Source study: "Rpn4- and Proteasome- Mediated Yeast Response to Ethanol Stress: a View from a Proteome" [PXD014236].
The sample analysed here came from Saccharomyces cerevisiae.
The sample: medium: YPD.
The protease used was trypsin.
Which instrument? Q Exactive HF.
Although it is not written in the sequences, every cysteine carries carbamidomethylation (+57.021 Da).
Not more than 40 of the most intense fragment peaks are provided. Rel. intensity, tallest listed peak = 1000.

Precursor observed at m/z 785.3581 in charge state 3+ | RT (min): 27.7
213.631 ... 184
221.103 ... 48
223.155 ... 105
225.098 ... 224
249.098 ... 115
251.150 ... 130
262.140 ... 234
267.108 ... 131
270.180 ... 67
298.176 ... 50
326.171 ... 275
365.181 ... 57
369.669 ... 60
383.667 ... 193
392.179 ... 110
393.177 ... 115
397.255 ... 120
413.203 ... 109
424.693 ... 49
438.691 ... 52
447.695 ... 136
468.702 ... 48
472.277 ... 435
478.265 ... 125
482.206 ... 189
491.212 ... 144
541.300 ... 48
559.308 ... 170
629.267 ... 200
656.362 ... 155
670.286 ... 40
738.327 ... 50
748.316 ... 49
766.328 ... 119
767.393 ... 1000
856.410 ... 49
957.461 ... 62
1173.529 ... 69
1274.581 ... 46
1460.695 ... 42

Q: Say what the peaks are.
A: 397.255 y3 +HIK | 856.410 y7 | 957.461 y8 +T | 1173.529 y10 +SE | 1274.581 y11 +T | 1460.695 y13 +SV | 225.098 b2 +HS | 629.267 b5 +FQE | 766.328 b6 +H | 383.667 b6^2 | 447.695 b7^2 +Q | 491.212 b8^2 +S | 748.316 b6-H2O | 438.691 b7-H2O^2 | 738.327 a6

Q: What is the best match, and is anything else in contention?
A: HSFQEHQSVTSETNTDEHIK - 0.99

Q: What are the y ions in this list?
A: y3, y7, y8, y10, y11 and y13.